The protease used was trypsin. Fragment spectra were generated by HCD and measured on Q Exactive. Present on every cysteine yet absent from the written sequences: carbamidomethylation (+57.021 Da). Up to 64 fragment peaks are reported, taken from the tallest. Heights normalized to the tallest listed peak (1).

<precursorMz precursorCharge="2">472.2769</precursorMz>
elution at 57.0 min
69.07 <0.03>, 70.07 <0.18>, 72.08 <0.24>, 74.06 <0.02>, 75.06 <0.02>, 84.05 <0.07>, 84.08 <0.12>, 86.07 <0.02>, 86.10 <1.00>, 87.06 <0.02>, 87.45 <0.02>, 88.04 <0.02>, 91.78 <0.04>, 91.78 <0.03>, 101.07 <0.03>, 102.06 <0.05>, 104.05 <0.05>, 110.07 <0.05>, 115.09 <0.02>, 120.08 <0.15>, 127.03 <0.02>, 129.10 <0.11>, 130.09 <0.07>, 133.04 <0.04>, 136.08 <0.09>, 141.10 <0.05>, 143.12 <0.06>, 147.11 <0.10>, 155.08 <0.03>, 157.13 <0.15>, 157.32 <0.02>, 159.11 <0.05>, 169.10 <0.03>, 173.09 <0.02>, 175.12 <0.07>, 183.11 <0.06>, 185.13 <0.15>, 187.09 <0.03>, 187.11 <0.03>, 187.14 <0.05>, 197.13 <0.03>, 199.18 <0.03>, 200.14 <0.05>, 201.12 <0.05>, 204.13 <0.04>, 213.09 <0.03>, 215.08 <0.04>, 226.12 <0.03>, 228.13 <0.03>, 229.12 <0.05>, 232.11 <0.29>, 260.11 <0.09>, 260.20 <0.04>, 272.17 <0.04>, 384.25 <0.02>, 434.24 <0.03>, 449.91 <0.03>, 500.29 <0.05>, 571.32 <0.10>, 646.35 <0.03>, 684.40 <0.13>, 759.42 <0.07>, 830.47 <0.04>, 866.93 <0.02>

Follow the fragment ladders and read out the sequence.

A precursor at m/z 472.2769 with charge 2+ means a neutral mass of 942.539 Da.

y series, reading in from the C-terminus, initial value water plus a proton (19.018):
y1 147.11: +128.09 = K
y2 260.20: +113.09 = L/I
y? 646.35: +386.15 = a stretch of undetermined residues
y? 759.42: +113.07 = L/I
y? 830.47: +71.05 = A
Delta (MH+ - last y): 113.08 = L/I

What the steps support is LAL[386.15]LK; they leave the rest open. L stands for leucine or isoleucine, which have the same mass.

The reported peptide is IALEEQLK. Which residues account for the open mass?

386.15 Da is EEQ, whose residues add up to 386.144.
The whole peptide comes to 942.539 Da, against 942.539 measured.

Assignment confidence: 98%
Marked peaks:
147.11 → y_1
260.20 → y_2
646.35 → y_5
759.42 → y_6
830.47 → y_7
185.13 → b_2
129.10 → y_1-H2O
130.09 → y_1-NH3
157.13 → a_2
84.05 → imm E-H2O
84.08 → imm K-NH3
86.10 → imm L/I
101.07 → imm Q
102.06 → imm E